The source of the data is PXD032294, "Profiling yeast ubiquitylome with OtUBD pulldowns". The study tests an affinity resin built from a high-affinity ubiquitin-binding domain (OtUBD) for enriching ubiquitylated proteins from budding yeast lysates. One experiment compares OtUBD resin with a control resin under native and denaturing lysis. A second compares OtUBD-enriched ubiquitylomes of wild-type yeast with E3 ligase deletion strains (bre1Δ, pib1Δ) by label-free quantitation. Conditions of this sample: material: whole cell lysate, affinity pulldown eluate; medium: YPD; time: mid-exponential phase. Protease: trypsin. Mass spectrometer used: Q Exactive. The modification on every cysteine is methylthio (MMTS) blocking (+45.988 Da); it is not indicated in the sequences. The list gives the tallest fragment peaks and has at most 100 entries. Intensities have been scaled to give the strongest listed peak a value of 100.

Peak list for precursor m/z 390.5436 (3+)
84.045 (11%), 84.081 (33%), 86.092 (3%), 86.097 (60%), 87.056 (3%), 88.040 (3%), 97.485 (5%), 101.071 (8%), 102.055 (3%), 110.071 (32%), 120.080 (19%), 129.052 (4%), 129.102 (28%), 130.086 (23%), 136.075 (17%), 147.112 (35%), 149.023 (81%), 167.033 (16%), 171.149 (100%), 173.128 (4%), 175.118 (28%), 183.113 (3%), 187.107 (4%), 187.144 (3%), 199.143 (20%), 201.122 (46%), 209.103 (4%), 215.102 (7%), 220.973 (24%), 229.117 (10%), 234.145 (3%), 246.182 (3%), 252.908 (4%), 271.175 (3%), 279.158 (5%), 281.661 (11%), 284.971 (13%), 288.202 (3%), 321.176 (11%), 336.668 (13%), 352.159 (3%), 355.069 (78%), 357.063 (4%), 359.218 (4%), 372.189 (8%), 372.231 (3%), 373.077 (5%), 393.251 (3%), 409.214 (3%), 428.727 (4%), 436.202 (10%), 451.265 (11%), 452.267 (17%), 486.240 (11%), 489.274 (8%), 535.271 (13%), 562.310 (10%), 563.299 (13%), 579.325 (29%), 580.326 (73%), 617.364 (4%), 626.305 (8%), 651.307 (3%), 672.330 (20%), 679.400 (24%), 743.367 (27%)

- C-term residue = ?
  Lysine, i.e. K.

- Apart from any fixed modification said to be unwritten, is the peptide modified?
  Modifications to report: none.

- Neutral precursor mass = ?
  Take the m/z, subtract 1.00728, multiply what remains by 3, and you get 1168.609 Da.

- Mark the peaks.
  * 147.112 = y1
* 234.145 = y2
* 321.176 = y3
* 436.202 = y4
* 535.271 = y5
* 672.330 = y6
* 336.668 = y6++
* 743.367 = y7
* 372.189 = y7++
* 428.727 = y8++
* 486.240 = y9++
* 199.143 = b2
* 129.102 = y1-H2O
* 130.086 = y1-NH3
* 171.149 = a2
* 352.159 = int HVD
* 84.081 = imm K-NH3
* 86.097 = imm L/I
* 88.040 = imm D
* 110.071 = imm H

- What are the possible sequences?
  VVDIAHVDSSK
Confidence: confident, 99%
Next best: none in contention

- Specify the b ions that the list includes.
  b2.

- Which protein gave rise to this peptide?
  Protein farnesyltransferase subunit beta (RAM1, P22007), residues 30 to 40.

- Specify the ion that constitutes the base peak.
  For m/z 171.149, the assignment is a2: the first 2 residues (VV), charge 1+, minus CO.

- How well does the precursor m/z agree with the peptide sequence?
  Error +0.1 ppm vs. calculated m/z 390.5435.